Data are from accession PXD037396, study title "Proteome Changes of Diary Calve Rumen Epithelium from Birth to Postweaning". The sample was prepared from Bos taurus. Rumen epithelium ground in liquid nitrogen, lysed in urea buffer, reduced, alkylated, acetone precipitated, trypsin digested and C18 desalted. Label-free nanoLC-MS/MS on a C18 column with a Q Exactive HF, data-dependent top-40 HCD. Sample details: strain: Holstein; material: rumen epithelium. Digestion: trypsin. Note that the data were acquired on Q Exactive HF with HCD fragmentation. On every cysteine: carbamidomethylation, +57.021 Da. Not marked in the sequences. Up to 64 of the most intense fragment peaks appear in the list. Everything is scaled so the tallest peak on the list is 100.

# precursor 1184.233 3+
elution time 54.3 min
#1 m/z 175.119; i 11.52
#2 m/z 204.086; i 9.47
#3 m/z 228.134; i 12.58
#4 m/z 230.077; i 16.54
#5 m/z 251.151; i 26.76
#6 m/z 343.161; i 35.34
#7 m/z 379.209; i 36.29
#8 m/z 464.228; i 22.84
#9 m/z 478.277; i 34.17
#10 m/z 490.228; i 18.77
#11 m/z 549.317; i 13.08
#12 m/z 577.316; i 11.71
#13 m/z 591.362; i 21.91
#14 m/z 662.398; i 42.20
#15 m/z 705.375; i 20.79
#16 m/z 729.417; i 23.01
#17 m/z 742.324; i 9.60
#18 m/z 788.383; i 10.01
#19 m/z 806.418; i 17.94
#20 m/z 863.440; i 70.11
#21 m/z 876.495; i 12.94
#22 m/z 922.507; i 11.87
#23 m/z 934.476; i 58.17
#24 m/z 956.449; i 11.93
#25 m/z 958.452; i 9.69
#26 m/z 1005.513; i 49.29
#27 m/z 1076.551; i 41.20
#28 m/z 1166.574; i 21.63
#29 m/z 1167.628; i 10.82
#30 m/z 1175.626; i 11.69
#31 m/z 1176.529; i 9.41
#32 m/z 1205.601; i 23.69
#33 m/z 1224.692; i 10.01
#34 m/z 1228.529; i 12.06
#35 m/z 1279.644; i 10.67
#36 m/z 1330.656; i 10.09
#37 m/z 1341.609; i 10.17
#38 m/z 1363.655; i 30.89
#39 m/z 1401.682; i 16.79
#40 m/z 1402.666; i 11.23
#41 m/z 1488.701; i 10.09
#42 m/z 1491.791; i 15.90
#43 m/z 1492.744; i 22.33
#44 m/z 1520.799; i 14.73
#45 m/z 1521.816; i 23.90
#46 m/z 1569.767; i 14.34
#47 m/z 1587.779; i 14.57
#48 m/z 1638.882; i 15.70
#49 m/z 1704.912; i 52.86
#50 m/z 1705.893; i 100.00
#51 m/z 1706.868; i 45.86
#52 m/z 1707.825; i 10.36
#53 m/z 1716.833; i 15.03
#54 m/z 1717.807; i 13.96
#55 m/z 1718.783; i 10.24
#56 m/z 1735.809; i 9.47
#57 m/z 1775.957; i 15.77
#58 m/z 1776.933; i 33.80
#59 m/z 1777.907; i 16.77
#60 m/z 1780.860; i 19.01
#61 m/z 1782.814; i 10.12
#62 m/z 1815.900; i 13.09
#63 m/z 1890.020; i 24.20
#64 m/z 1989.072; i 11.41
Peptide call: NDLFLSEVFHQASVEVNEEGTEAAAGTGAIMTGR (99%)
Mods: none | Elemental formula: C151H236N42O55S | Theoretical neutral mass: 3549.6682 Da | Share of listed intensity explained: 39% | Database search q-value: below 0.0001 | Source protein: Uncharacterized protein (LOC281376, F1MG91) | Measured neutral mass: 3549.677 Da
Fragment annotation: y1 (175.119), y4 (464.228), y5 (577.316), y7 (705.375), y8 (806.418), y9 (863.440), y10 (934.476), y11 (1005.513), y12 (1076.551), y13 (1205.601), y15 (1363.655), y18 (1735.809), b2 (230.077), b3 (343.161), b4 (490.228), b11 (1330.656), b12 (1401.682), b13 (1488.701), b14 (1587.779), b15 (1716.833), b16 (1815.900), y18-NH3 (1718.783), b14-H2O (1569.767)